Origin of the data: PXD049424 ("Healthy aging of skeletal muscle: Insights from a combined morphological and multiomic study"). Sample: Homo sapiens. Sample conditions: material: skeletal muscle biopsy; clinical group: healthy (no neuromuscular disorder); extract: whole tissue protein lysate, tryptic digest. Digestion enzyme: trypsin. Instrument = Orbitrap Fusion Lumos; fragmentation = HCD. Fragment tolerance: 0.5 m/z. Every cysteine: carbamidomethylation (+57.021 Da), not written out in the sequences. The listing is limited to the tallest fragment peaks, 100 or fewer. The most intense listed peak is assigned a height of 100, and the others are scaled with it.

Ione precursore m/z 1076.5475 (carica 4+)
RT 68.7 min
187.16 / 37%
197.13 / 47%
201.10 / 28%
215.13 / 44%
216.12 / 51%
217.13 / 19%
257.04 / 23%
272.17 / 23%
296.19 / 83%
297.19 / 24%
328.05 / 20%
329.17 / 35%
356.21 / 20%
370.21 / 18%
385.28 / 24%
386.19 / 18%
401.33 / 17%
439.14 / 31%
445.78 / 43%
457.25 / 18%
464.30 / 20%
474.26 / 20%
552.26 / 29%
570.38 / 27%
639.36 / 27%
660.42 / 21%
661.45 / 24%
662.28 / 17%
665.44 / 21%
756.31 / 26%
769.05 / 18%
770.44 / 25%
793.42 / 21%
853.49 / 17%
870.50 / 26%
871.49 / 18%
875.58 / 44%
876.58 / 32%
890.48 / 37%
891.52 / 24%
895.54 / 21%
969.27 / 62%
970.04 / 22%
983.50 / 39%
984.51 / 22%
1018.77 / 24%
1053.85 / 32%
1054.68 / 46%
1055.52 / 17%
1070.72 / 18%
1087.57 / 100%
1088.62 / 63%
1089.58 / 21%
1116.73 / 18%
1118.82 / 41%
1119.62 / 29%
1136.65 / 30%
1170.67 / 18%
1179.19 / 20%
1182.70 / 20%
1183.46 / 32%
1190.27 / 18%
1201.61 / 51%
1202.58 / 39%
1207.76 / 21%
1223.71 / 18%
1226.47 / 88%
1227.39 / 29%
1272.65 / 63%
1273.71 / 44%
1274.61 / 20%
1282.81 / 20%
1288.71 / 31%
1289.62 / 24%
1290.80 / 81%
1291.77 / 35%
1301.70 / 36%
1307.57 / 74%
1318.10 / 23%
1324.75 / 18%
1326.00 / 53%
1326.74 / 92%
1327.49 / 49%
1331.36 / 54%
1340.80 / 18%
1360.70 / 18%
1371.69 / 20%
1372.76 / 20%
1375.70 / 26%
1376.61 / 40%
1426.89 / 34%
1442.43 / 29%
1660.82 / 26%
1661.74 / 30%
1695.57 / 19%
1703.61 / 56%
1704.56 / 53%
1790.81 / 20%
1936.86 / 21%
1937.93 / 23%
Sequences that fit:
  LTVAGGAISKPLTDQTVAESQEAVFECEVANPDSKGEWLR (90%)
Modifications: only the fixed ones | Formula: C186H296N50O65S | Calculated mass: 4302.1114 Da | Intensity explained: 44% | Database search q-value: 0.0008 | Protein: Titin (TTN, Q8WZ42) | Protein positions: 2615-2654 | Protein's organism: Homo sapiens | Neutral mass: 4302.161 Da
Explained peaks: a_2 at 187.16 | b_2-H2O at 197.13 | b_2 at 215.13 | b_3-H2O at 296.19 | b_4 at 385.28 | y_3-NH3 at 457.25 | y_3 at 474.26 | b_7-H2O at 552.26 | b_7 at 570.38 | y_5 at 660.42 | b_8-H2O at 665.44 | b_9 at 770.44 | y_7 at 875.58 | y_7 isotope at 876.58 | y_15^2 at 895.54 | y_17^2 at 1018.77 | y_9 at 1087.57 | y_9 isotope at 1088.62 | y_19^2 at 1118.82 | y_20^2 at 1182.70 | y_10 at 1201.61 | y_10 isotope at 1202.58 | y_32^3 at 1207.76 | y_21^2 at 1226.47 | y_11 at 1272.65 | y_11 isotope at 1273.71 | y_22^2 at 1290.80 | b_14 at 1324.75 | y_23^2 at 1326.00 | y_12 at 1371.69 | y_12 isotope at 1372.76 | y_24^2 at 1375.70 | y_14 at 1660.82 | y_14 isotope at 1661.74 | y_30^2 at 1703.61 | y_16 at 1936.86 | y_16 isotope at 1937.93